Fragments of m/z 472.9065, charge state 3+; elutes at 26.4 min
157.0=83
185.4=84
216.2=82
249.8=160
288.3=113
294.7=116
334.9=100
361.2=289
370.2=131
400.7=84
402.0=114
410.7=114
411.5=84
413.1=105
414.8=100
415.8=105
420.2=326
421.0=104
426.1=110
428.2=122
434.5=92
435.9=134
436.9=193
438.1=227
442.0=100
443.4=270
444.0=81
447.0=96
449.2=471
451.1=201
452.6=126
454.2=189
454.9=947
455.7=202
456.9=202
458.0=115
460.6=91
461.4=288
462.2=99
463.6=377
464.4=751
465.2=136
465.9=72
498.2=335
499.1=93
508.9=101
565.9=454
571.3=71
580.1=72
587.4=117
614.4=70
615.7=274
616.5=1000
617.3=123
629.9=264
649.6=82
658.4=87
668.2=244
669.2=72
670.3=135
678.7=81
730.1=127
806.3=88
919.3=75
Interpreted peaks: 361.2 y3 +GER; 498.2 y4 +H; 249.8 y4++; 668.2 y6 +GL; 334.9 y6++; 370.2 y7++ +A; 444.0 y8++ +F; 565.9 y10++ +DE; 629.9 y11++ +K; 420.2 y11+++; 449.2 y12+++ +S; 402.0 b4; 806.3 b8; 919.3 b9 +L; 460.6 b9++; 499.1 y4 isotope; 669.2 y6 isotope
Rank 1: ASKDEFAGLHGER (99%)
Modifications: none
Formula: C60H93N19O21
Share of listed intensity explained: 28%
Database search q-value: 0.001
Observed mass: 1415.698 Da
Order not shown by the fragments: G11-R13

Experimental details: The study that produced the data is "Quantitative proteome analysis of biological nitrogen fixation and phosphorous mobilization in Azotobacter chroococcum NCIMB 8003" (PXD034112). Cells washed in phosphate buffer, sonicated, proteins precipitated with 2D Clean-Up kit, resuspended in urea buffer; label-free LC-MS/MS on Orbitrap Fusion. Sample details: organism: Azotobacter chroococcum; strain: NCIMB 8003; material: cells. Cleaved with trypsin. Spectra were acquired by CID fragmentation; the instrument was Orbitrap Fusion. Fragment m/z values are accurate only to about 0.5.